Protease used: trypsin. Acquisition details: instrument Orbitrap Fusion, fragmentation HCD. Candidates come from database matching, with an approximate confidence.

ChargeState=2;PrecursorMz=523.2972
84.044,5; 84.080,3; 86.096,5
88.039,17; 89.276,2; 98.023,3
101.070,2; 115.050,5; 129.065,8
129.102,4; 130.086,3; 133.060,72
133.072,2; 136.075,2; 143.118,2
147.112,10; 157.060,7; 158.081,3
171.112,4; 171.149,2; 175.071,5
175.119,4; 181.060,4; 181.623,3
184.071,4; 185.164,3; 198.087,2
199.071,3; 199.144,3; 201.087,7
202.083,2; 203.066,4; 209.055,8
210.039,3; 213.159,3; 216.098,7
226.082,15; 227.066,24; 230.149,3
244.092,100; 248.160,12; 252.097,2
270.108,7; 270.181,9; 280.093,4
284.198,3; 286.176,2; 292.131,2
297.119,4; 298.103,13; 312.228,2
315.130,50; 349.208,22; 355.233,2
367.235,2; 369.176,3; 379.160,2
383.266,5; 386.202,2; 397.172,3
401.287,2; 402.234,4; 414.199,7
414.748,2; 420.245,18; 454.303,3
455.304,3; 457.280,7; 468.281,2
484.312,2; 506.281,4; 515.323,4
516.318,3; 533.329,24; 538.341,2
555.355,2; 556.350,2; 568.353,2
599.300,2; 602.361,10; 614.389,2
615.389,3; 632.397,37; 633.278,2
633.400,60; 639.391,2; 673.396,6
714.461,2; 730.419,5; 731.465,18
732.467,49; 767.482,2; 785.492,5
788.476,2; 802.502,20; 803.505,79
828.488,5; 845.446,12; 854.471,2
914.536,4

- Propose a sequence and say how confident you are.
  DQAVVLATTK [0.99]

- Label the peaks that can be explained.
  244.092 b2
315.130 b3
632.397 y6
533.329 y5
227.066 b2-NH3
349.208 y3
802.502 y8
731.465 y7
420.245 y4
88.039 a1
226.082 b2-H2O
298.103 b3-NH3
248.160 y2
147.112 y1
270.181 int AVV
216.098 a2
414.199 b4
84.044 Imm-Q-NH3
383.266 int AVVL
86.096 Imm-L/I
129.102 y1-H2O
515.323 y5-H2O
171.112 int AV
402.234 y4-H2O
297.119 b3-H2O
213.159 int VL
397.172 b4-NH3
130.086 y1-NH3
230.149 y2-H2O
284.198 int VLA
84.080 Imm-K-NH3
199.144 int VV
185.164 int VL-CO
143.118 int AV-CO
312.228 int VVL
614.389 y6-H2O
171.149 int VV-CO
286.176 int LAT
386.202 a4
101.070 Imm-Q

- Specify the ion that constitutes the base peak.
  Ion b2 is the peak at m/z 244.092: the first 2 residues (DQ), charge 1+.

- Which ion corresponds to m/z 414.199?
  That peak, m/z 414.199, is b4: the first 4 residues (DQAV), charge 1+.

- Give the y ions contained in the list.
  y1, y2, y3, y4, y5, y6, y7 and y8.

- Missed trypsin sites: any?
  Zero missed sites.